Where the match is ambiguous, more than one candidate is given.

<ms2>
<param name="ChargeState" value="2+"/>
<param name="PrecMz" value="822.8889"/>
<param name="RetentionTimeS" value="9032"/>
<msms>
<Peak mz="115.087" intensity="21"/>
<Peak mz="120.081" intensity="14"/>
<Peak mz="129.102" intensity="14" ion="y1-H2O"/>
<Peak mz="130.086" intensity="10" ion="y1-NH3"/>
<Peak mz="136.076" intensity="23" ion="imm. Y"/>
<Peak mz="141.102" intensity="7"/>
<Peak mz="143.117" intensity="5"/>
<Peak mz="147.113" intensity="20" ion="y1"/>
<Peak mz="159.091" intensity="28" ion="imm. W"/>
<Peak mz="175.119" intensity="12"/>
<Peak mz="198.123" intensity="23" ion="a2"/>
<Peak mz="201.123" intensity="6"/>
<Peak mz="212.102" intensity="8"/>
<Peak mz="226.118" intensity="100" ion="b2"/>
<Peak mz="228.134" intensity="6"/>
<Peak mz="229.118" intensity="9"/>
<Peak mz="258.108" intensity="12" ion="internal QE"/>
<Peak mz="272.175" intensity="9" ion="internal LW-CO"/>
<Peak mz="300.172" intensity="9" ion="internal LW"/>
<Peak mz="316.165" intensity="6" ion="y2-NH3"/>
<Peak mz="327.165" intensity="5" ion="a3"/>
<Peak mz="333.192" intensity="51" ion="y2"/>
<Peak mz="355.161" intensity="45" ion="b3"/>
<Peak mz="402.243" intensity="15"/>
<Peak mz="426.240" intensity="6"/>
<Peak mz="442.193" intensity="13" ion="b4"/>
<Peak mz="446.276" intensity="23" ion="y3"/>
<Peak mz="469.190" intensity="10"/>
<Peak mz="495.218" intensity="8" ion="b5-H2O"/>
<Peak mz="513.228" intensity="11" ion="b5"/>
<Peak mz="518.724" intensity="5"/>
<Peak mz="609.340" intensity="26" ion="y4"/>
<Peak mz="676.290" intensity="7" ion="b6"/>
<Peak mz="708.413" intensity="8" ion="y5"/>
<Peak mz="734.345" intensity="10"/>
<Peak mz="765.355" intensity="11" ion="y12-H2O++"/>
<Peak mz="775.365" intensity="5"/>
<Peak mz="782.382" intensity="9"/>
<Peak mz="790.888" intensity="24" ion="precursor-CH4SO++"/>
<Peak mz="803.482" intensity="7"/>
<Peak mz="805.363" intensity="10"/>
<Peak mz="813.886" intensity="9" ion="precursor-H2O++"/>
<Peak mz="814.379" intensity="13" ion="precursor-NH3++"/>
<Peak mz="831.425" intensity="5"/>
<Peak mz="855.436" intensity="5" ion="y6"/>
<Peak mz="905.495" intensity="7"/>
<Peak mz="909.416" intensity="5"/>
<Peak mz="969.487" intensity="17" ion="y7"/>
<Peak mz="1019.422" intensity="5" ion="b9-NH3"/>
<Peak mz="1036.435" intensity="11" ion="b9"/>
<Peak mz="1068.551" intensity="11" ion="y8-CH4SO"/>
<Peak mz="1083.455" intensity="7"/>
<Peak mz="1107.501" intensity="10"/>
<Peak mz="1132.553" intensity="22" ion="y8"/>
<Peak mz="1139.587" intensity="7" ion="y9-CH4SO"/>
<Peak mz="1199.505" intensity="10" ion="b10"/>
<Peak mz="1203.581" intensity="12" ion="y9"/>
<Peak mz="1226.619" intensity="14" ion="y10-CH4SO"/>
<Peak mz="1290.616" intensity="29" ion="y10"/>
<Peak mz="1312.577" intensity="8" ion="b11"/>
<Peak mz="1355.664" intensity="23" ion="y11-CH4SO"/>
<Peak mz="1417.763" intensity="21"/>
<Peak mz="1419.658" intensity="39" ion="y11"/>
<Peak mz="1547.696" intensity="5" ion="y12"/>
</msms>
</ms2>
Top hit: PQESAYNM(+15.99)VYLWK
Confidence: 0.99
Molecular formula: C76H109N17O22S
Monoisotopic mass: 1643.7654 Da
Intensity explained: 77%
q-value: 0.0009
Precursor neutral mass: 1643.763 Da
Cleavage: one end was not made by the enzyme
Stretches of unproven order: none

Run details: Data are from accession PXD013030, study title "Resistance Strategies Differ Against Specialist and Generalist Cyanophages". Conditions of this sample: organism: Synechococcus; treatment: cyanophage infection. The digesting enzyme was trypsin. Instrument: Q Exactive, HCD.